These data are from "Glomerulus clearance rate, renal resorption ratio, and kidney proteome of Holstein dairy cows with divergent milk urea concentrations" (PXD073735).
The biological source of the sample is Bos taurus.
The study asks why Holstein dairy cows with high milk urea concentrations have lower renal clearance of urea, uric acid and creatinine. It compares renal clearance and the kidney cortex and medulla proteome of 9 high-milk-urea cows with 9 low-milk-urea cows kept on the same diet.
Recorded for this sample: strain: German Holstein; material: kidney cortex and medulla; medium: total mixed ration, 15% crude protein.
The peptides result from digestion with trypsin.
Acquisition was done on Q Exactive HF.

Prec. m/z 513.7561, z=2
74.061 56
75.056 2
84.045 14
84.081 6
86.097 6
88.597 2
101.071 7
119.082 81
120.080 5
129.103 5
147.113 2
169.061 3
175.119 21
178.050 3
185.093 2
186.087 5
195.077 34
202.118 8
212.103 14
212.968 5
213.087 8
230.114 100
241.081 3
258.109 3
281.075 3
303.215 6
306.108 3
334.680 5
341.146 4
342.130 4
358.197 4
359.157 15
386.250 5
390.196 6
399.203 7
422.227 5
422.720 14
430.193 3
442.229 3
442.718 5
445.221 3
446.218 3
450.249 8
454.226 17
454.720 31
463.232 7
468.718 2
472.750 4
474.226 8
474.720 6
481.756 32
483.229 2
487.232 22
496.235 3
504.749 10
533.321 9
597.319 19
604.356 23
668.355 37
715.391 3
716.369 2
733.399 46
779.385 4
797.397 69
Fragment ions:
175.119 y1 +R
303.215 y2 +K
450.249 y3 +M(+15.99)
597.319 y4 +F
668.355 y5 +A
334.680 y5^2+
797.397 y6 +E
399.203 y6^2+
463.232 y7^2+ +Q
230.114 b2 +TQ
359.157 b3 +E
430.193 b4 +A
386.250 y3-CH4SO
533.321 y4-CH4SO
604.356 y5-CH4SO
733.399 y6-CH4SO
779.385 y6-H2O
390.196 y6-H2O^2+
454.226 y7-H2O^2+
454.720 y7-NH3^2+
212.103 b2-H2O
213.087 b2-NH3
341.146 b3-H2O
342.130 b3-NH3
74.061 a1
202.118 a2
481.756 prec-CH4SO^2+
504.749 prec-H2O^2+
258.109 QE internal
84.045 imm E-H2O
84.081 imm K-NH3
101.071 imm Q
120.080 imm F
Rank 1: TQEAFM(+15.99)KR
Match probability: 0.99
PTMs: oxidation on M6
Matched intensity: 71%
Bond coverage: 7 of 7
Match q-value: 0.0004
Protein match: Fructose-bisphosphate aldolase B (ALDOB, Q3T0S5)
Protein positions: 324-331